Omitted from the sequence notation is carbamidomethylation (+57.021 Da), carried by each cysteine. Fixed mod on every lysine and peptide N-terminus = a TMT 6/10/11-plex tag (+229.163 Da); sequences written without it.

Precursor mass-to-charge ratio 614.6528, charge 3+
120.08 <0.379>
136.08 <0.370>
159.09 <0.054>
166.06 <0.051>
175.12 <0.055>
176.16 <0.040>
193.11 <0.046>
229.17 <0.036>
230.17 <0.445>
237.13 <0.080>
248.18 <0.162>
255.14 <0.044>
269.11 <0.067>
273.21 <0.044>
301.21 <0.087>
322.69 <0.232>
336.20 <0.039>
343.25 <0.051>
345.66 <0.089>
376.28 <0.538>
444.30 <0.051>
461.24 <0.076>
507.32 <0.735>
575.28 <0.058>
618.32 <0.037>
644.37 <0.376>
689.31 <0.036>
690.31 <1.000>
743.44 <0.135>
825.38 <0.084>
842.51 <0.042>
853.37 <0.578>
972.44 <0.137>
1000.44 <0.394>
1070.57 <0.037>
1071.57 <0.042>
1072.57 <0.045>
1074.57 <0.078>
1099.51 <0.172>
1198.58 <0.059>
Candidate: ACNDYFVVHMK (99%)
Formula: C77[13C]8H130N18[15N]2O21S2 | Calculated mass: 1840.9370 Da | Precursor mass error: -0.2 ppm | Matched intensity: 87% | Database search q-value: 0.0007 | Protein: Protein S100-A10 (S100A10, P60903) | Species: Homo sapiens | Measured neutral mass: 1840.937 Da
Ions assigned:
- 120.08: F immonium
- 136.08: Y immonium
- 230.17: whole tag
- 237.13: internal VH
- 269.11: internal HM
- 273.21: a_1
- 301.21: b_1
- 322.69: y_3 2+
- 336.20: internal VVH
- 376.28: y_1
- 461.24: b_2
- 507.32: y_2
- 575.28: b_3
- 644.37: y_3
- 690.31: b_4
- 743.44: y_4
- 825.38: a_5
- 842.51: y_5
- 853.37: b_5
- 972.44: a_6
- 1000.44: b_6
- 1099.51: b_7
- 1198.58: b_8

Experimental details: The biological material was derived from Homo sapiens. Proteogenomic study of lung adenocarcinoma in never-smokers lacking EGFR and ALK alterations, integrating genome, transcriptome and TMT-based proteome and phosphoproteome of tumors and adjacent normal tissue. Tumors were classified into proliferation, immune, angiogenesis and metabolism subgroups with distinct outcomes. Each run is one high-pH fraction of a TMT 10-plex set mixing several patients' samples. Sample details: material: lung tissue; clinical group: never-smoker lung adenocarcinoma without EGFR or ALK alteration; extract: tryptic peptides, high-pH reversed-phase fraction, global proteome; fraction: 5. Protein digestion was performed with trypsin. Spectra were acquired by HCD fragmentation; the instrument was Q Exactive.